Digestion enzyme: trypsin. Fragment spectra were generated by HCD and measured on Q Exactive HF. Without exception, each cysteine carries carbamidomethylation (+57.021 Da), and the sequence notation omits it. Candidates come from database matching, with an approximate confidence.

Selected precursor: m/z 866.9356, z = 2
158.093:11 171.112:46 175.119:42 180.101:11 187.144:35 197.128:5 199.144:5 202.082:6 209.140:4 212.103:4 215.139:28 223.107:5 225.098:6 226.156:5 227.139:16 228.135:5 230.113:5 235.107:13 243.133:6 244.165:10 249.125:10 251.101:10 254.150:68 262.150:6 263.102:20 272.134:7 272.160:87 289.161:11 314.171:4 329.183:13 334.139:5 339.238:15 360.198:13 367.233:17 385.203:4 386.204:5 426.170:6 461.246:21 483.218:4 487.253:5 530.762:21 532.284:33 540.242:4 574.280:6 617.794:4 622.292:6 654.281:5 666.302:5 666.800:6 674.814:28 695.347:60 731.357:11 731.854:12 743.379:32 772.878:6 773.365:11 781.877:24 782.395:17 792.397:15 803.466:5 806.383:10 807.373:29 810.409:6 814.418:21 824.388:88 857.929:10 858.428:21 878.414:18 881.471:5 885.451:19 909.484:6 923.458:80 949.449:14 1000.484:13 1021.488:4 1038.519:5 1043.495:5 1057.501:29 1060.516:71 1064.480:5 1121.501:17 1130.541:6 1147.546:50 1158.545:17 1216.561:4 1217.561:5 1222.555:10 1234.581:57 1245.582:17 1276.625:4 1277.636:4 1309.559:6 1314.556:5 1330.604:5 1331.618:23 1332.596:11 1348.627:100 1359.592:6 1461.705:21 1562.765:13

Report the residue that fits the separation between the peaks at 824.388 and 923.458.
Difference 99.070, in line with valine (V) (residue mass 99.068).

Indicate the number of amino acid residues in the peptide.
It has 16 residues.

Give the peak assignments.
175.119: y1 +R; 289.161: y2 +N; 360.198: y3 +A; 461.246: y4 +T; 532.284: y5 +A; 695.347: y6 +Y; 824.388: y7 +E; 923.458: y8 +V; 1060.516: y9 +H; 530.762: y9^2+; 1147.546: y10 +S; 574.280: y10^2+; 1234.581: y11 +S; 617.794: y11^2+; 1348.627: y12 +N; 674.814: y12^2+; 1461.705: y13 +I; 731.357: y13^2+; 1562.765: y14 +T; 781.877: y14^2+; 171.112: b2 +GI; 272.160: b3 +T; 810.409: b8; 909.484: b9 +V; 1038.519: b10 +E; 158.093: y1-17; 272.134: y2-17; 806.383: y7-18; 1043.495: y9-17; 1216.561: y11-18; 1217.561: y11-17; 1330.604: y12-18; 666.302: y12-17^2+; 772.878: y14-18^2+; 773.365: y14-17^2+; 254.150: b3-18; 367.233: b4-18; 792.397: b8-18; 1021.488: b10-17; 244.165: a3; 857.929: parent-18^2+; 858.428: parent-17^2+; 187.144: IT-28 internal; 197.128: IT-18 internal; 202.082: NS internal; 215.139: IT internal; 225.098: SH internal; 228.135: IN internal; 235.107: YA internal; 329.183: TIN internal; 426.170: NSSH internal; 666.800: y12-17^2+ 13C; 731.854: y13^2+ 13C

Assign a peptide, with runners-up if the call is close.
GITINSSHVEYATANR
Confidence: very strong

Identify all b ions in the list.
b2, b3, b8, b9 and b10.

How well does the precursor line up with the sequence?
The m/z should be 866.9343 in theory, so the error is +1.5 ppm.